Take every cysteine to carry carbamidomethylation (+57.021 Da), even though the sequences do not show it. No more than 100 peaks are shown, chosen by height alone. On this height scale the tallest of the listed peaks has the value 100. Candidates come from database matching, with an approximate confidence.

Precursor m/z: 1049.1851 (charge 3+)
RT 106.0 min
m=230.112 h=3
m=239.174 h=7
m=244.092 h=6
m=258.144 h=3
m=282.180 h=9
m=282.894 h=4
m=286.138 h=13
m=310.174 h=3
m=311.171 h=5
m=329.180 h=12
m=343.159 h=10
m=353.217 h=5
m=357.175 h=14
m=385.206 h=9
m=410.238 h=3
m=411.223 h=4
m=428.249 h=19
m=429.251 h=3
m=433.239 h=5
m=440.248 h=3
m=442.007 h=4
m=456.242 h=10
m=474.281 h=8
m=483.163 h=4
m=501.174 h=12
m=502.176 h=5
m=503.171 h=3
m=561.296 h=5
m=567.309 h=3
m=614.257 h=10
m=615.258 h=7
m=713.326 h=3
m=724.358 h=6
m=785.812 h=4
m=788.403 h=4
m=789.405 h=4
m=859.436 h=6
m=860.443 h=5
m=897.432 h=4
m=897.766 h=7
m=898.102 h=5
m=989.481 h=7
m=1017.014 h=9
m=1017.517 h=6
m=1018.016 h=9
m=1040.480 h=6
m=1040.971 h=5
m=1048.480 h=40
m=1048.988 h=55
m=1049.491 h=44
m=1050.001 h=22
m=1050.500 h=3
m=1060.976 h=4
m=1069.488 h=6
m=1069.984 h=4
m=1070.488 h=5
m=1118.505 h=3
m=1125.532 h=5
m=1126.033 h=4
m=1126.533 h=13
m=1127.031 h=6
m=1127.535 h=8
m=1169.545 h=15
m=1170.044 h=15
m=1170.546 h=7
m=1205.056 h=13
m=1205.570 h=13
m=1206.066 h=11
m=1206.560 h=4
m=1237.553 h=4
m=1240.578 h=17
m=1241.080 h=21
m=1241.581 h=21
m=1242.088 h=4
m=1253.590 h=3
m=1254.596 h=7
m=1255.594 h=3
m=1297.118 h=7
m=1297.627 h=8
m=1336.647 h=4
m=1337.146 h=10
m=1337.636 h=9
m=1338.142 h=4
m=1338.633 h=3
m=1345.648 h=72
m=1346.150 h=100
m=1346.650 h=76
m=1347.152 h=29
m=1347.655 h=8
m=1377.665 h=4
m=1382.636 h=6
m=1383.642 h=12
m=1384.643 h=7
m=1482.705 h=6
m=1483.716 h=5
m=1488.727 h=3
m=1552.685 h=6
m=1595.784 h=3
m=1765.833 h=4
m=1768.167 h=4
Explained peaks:
- 230.112: int(AAS)
- 244.092: int(ADG)
- 258.144: a3
- 282.180: int(PLA)
- 286.138: b3
- 329.180: y3-NH3
- 343.159: b4
- 353.217: int(PLAA)
- 357.175: int(DLQ)
- 428.249: a5
- 429.251: a5 13C
- 433.239: y4
- 440.248: int(PLAAS)
- 456.242: b5
- 502.176: int(QEDE)
- 561.296: y5
- 724.358: y6
- 1060.976: y18-NH3(2+)
- 1069.488: y18(2+)
- 1069.984: y18(2+) 13C
- 1070.488: y18(2+) 13C2
- 1169.545: y20(2+)
- 1170.044: y20(2+) 13C
- 1170.546: y20(2+) 13C2
- 1205.056: y21(2+)
- 1240.578: y22(2+)
- 1241.080: y22(2+) 13C
- 1241.581: y22(2+) 13C2
- 1242.088: y22(2+) 13C3
- 1297.118: y23(2+)
- 1297.627: y23(2+) 13C
- 1336.647: y24-H2O(2+)
- 1337.146: y24-H2O(2+) 13C
- 1345.648: y24(2+)
- 1346.150: y24(2+) 13C
- 1346.650: y24(2+) 13C2
- 1347.152: y24(2+) 13C3
- 1765.833: y15
Hits:
* VADGLPLAASIQEDEQSGRDLQQYQSQAK (almost certain)
Mods: none
Elemental formula: C132H213N39O50
Monoisotopic mass: 3144.5323 Da
Matched intensity: 53%
Organism: Sparus aurata
Stretches of unproven order: V1-D3, S10-I11, Q12-D14, E15-Q23, S26-K29

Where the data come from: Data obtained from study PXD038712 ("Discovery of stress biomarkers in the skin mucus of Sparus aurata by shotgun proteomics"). Source organism: Sparus aurata. The sample: material: skin mucus; treatment: hypoxia. Digest: trypsin. Data were collected on Q Exactive.